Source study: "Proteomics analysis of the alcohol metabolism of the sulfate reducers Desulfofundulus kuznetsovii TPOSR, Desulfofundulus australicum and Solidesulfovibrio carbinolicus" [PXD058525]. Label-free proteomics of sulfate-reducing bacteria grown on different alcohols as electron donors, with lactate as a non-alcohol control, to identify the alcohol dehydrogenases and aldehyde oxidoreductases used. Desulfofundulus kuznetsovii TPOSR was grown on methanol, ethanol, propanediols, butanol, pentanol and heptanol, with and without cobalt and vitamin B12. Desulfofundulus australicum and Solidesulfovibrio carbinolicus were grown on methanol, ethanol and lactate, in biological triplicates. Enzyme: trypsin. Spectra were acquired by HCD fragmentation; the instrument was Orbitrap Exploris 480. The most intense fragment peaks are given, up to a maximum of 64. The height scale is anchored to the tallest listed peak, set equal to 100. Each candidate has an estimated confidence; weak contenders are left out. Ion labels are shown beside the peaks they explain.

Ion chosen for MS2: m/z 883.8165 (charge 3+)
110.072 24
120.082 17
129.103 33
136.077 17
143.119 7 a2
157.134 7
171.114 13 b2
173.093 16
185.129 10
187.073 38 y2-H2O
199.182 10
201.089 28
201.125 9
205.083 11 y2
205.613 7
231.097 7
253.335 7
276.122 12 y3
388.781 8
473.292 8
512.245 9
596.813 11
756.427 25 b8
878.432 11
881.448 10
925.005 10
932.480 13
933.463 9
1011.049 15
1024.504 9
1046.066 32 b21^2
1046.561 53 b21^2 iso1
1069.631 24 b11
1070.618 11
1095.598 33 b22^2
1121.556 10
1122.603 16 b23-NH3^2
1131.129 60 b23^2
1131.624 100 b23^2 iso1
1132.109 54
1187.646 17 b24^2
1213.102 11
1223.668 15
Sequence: GLTAGEKVILSPPAELRDGDAVALAEG, high, 90%
Modifications: none
Molecular formula: C115H193N31O40
Theoretical neutral mass: 2648.4021 Da
Precursor error: +9.6 ppm
Share of listed intensity explained: 52%
Bond coverage: 8 of 26
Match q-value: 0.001
From protein: Efflux RND transporter periplasmic adaptor subunit (C3Y92_13435, A0A4P6HPX9)
Protein positions: 375-401